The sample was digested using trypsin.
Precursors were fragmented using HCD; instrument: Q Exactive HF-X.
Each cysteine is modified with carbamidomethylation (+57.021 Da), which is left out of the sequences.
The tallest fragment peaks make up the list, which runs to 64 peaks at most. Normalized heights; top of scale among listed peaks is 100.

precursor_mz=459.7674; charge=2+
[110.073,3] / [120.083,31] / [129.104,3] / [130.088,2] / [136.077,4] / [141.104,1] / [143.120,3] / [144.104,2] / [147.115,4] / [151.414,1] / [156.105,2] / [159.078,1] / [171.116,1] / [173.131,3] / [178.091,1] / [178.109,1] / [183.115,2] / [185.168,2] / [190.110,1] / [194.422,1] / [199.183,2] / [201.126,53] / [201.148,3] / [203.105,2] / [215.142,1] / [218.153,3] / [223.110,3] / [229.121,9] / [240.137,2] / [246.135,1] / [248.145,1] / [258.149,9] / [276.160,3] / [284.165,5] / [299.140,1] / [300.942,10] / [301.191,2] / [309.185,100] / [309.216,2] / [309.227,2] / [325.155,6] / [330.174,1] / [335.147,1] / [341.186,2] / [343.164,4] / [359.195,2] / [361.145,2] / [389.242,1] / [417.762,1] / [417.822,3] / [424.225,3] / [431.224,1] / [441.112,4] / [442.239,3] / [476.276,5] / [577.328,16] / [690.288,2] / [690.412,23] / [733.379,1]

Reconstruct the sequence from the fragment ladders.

Since the precursor at m/z 459.7674 has charge 2+, its neutral mass is 917.520 Da.

y-ion ladder, read starting at the C-terminus, from H2O plus a proton (19.018):
y1 147.115: +128.097 = K
y2 276.160: +129.045 = E
y3 389.242: +113.082 = L/I
y4 476.276: +87.034 = S
y5 577.328: +101.052 = T
y6 690.412: +113.084 = L/I
Beyond the last y ion, up to the whole peptide (MH+): 228.12 = a gap consistent with D + L/I, or E + V

What the steps support is (228.12 Da)LTSLEK; they leave the rest open. Leu and Ile weigh the same, so both are written L.

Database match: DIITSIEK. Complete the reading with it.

Gap 228.12 -> DI (228.111)
The peptide's calculated mass is 917.507 Da.

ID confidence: confident, 99%
Ions assigned:
- 201.126: a(2)
- 690.412: y(6)
- 577.328: y(5)
- 229.121: b(2)
- 258.149: y(2)-H2O
- 476.276: y(4)
- 147.115: y(1)
- 129.104: y(1)-H2O
- 276.160: y(2)
- 130.088: y(1)-NH3
- 389.242: y(3)